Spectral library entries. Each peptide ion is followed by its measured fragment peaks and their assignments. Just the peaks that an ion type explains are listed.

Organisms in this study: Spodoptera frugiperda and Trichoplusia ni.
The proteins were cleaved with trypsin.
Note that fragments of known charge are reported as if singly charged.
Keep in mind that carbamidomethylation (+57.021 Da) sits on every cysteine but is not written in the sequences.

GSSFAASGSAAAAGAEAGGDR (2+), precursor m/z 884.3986
120.0810(28) <immonium F>
175.1190(37) <y1>
207.1126(8) <int(SF-CO)>
214.0821(17) <b3-H2O>
219.1125(10) <int(FA)>
235.1076(9) <int(SF)>
288.1343(13) <int(SFA-H2O)>
306.1444(10) <int(SFA)>
361.1497(9) <b4-H2O>
377.1814(8) <int(SFAA)>
387.1640(13) <y4-NH3>
404.1906(17) <y4>
432.1881(15) <b5-H2O>
458.2020(9) <y5-NH3>
475.2242(37) <y5>
503.2248(10) <b6-H2O>
590.2582(8) <b7-H2O>
604.2687(11) <y6>
675.3047(8) <y7>
732.3248(49) <y8>
803.3627(48) <y9>
874.4006(50) <y10>
945.4370(58) <y11>
1016.4745(39) <y12>
1103.5070(33) <y13>
1160.5291(75) <y14>
1229.5472(10) <y15-H2O>
1247.5601(100) <y15>
1300.5795(9) <y16-H2O>
1318.5984(65) <y16>
1389.6357(23) <y17>
Probability correct: 99%

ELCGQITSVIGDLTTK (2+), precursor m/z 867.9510
129.1022(27) <y1-H2O>
133.0429(89) <immonium C(cam)>
147.1126(23) <y1>
186.0871(14) <int(GQ)>
215.1387(60) <a2>
218.0590(17) <int(CG)>
225.1227(23) <b2-H2O>
242.1494(15) <int(QI)>
243.1335(24) <b2>
248.1602(19) <y2>
299.1710(15) <int(GQI)>
346.1173(95) <int(CGQ)>
349.2075(31) <y3>
385.1538(65) <b3-H2O>
403.1637(16) <b3>
459.2007(29) <int(LCGQ)>
462.2924(32) <y4>
570.2314(17) <b5-H2O>
634.3397(67) <y6>
683.3169(13) <b6-H2O>
747.4259(48) <y7>
846.4965(18) <y8>
933.5238(43) <y9>
1034.5715(100) <y10>
1147.6555(42) <y11>
1332.7362(22) <y13>
Probability correct: 99%

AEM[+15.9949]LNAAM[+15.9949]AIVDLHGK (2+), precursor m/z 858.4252
110.0717(53) <immonium H>
129.1026(42) <y1-H2O>
130.0867(22) <y1-NH3>
147.1130(41) <y1>
201.0869(46) <b2>
204.1345(37) <y2>
228.1344(33) <int(LN)>
233.1321(30) <int(M[+15.9949]L-CO)>
261.1276(19) <int(M[+15.9949]L)>
277.0854(18) <int(EM[+15.9949])>
284.1228(25) <b3-CH4SO>
330.1118(19) <b3-H2O>
341.1924(82) <y3>
348.1228(100) <b3>
454.2794(54) <y4>
569.3065(49) <y5>
646.2853(18) <b6>
668.3741(43) <y6>
781.4597(23) <y7>
852.4972(34) <y8>
935.5380(34) <y9-CH4SO>
999.5371(17) <y9>
1006.5681(50) <y10-CH4SO>
1070.5684(34) <y10>
1077.6071(35) <y11-CH4SO>
1141.6083(24) <y11>
1191.6515(19) <y12-CH4SO>
1255.6449(28) <y12>
Probability correct: 99%